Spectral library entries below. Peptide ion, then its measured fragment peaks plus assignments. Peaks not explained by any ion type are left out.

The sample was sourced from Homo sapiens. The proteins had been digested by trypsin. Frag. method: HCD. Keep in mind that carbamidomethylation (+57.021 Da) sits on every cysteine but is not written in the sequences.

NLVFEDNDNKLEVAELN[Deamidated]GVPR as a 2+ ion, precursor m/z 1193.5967
mz = 175.119 | I = 16 | ann = y1;
mz = 200.139 | I = 26 | ann = a2;
mz = 228.134 | I = 41 | ann = b2;
mz = 255.144 | I = 9 | ann = y2-NH3;
mz = 272.171 | I = 26 | ann = y2;
mz = 327.203 | I = 48 | ann = b3;
mz = 428.261 | I = 100 | ann = y4;
mz = 543.295 | I = 14 | ann = y5;
mz = 656.370 | I = 14 | ann = y6;
mz = 785.415 | I = 16 | ann = y7;
mz = 856.455 | I = 44 | ann = y8;
mz = 955.518 | I = 26 | ann = y9;
mz = 1030.492 | I = 15 | ann = y18^2+;
mz = 1030.997 | I = 24 | ann = y18^2+ iso1;
mz = 1084.560 | I = 40 | ann = y10;
mz = 1197.639 | I = 45 | ann = y11;
mz = 1439.783 | I = 15 | ann = y13;
mz = 2059.991 | I = 12 | ann = y18
Confidence in the match: 0.99